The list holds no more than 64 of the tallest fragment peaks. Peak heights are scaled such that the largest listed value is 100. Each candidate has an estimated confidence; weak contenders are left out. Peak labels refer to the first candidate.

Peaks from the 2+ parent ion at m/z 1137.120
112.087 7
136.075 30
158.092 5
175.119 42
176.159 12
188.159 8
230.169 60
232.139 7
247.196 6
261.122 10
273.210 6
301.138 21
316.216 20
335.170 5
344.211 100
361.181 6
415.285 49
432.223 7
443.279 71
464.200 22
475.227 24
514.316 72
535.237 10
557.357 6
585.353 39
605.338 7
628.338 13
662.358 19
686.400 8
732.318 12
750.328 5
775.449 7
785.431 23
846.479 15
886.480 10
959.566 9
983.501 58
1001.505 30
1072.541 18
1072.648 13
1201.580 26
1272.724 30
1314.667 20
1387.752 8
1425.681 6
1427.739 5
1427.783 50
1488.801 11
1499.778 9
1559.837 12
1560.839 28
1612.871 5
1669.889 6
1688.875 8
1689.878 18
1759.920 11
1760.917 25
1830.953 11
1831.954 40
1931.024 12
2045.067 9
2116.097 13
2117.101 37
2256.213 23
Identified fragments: 112.087 (immonium R-NH3), 136.075 (immonium Y), 158.092 (y_1-NH3+), 175.119 (y_1+), 230.169 (tag ion), 232.139 (y_2+), 261.122 (int. PY), 316.216 (a_1+), 344.211 (b_1+), 415.285 (a_2+), 443.279 (b_2+), 475.227 (y_4-NH3+), 514.316 (b_3+), 557.357 (a_4+), 585.353 (b_4+), 605.338 (y_5+), 662.358 (y_6+), 775.449 (y_7+), 785.431 (b_6+), 846.479 (y_8+), 886.480 (b_7+), 959.566 (y_9+), 983.501 (b_8-H2O+), 1001.505 (b_8+), 1072.541 (b_9+), 1072.648 (y_10+), 1201.580 (b_10+), 1272.724 (y_12+), 1314.667 (b_11+), 1387.752 (y_13+), 1427.739 (b_12+), 1488.801 (y_14+), 1559.837 (y_15+), 1688.875 (y_16+), 1759.920 (y_17+), 1830.953 (y_18+)
Peptide candidates:
1) (tmt)-NVAAEATDAEIIALGIPYGR (0.99)
Formula: C98[13C]4H166N25[15N]O32 | Theoretical neutral mass: 2272.2266 Da | Share of listed intensity explained: 68% | Backbone bonds with an ion: 17 of 19 | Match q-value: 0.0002 | From protein: RRM domain-containing protein (NEMVEDRAFT_v1g96464, A7RXA3) | Residues: 9-28 | Protein's organism: Nematostella vectensis | Neutral mass: 2272.225 Da

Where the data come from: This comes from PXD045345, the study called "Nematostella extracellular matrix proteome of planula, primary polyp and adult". The sample is from Nematostella vectensis. The protease here was trypsin. The spectra were recorded on Q Exactive.